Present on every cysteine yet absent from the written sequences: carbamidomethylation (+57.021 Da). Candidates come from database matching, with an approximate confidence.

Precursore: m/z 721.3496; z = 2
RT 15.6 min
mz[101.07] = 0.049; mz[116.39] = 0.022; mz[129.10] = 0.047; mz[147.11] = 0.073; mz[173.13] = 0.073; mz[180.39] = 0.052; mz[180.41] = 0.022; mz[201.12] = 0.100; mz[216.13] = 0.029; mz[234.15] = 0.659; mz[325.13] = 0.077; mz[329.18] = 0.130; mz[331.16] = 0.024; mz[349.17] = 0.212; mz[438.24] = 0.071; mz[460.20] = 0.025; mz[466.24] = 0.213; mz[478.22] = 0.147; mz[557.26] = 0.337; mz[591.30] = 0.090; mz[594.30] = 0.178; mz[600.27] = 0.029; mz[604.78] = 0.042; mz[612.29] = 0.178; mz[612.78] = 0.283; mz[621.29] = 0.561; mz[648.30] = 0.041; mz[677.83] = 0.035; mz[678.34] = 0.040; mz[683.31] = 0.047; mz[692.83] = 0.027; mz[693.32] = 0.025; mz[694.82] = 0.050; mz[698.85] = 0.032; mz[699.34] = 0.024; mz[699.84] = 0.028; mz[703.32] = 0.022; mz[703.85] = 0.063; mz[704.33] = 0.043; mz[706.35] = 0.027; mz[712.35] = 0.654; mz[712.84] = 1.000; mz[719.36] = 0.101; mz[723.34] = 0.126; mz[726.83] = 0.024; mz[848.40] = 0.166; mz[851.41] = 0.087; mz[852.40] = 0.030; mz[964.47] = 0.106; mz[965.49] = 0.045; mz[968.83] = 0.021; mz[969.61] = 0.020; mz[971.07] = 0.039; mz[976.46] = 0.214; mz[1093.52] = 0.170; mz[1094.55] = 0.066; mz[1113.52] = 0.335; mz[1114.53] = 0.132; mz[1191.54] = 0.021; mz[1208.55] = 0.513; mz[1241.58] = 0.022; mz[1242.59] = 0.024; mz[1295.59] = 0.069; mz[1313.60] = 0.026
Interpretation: SLQHQEQLEDSK
How sure: 0.99
Alternative assignments: n/a
Modified residues: none | Chemical formula: C59H96N18O24 | Precursor error: +0.1 ppm | Matched intensity: 87% | Cleavages seen: 11 of 11 | Measured neutral mass: 1440.685 Da | Order not shown by the fragments: none
Fragment matches:
y1	147.11
y2	234.15
y3	349.17
y4	478.22
y5	591.30
y6	719.36
y7	848.40
y8	976.46
y9	1113.52
y9++	557.26
y10	1241.58
y10++	621.29
y11++	677.83
b2	201.12
b3	329.18
b4	466.24
b5	594.30
b6	723.34
b7	851.41
b9	1093.52
b10	1208.55
b10++	604.78
b11	1295.59
b11++	648.30
y1-H2O	129.10
y2-H2O	216.13
y3-H2O	331.16
y4-H2O	460.20
y10-H2O++	612.29
y10-NH3++	612.78
b10-NH3	1191.54
a2	173.13
a4	438.24
p-H2O++	712.35
p-NH3++	712.84
imm. Q	101.07
y11++ M+1	678.34
y10 M+1	1242.59

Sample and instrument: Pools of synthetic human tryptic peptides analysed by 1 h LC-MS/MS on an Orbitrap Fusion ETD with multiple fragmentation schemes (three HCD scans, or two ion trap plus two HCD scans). Recorded for this sample: run type: standard. Fragmented by HCD. Material: synthetic peptides.